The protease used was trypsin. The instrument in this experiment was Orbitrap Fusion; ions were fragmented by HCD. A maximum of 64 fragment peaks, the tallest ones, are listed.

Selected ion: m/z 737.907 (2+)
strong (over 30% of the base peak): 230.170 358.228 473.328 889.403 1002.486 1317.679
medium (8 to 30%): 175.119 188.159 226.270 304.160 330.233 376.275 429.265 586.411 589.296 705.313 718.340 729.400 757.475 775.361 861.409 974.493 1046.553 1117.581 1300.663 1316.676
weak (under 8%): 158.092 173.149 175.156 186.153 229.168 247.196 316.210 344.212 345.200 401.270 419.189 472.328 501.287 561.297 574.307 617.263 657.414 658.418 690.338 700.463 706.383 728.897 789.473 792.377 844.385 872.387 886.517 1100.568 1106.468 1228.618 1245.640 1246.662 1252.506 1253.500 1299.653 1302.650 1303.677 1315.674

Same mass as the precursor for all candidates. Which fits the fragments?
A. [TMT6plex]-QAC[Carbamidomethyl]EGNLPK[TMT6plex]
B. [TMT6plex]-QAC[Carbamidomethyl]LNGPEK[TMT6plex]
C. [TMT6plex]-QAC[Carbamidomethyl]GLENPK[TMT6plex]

Option: A; peptide: [TMT6plex]-QAC[Carbamidomethyl]EGNLPK[TMT6plex].

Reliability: 99%
Fragment ions:
- 230.170: tag ion
- 330.233: a1
- 358.228: b1
- 376.275: y1
- 401.270: a2
- 429.265: b2
- 473.328: y2
- 561.297: a3
- 586.411: y3
- 589.296: b3
- 690.338: a4
- 718.340: b4
- 728.897: prec-H2O++
- 729.400: prec-NH3++
- 757.475: y5
- 775.361: b5
- 861.409: a6
- 886.517: y6
- 889.403: b6
- 974.493: a7
- 1002.486: b7
- 1046.553: y7
- 1100.568: y8-NH3
- 1117.581: y8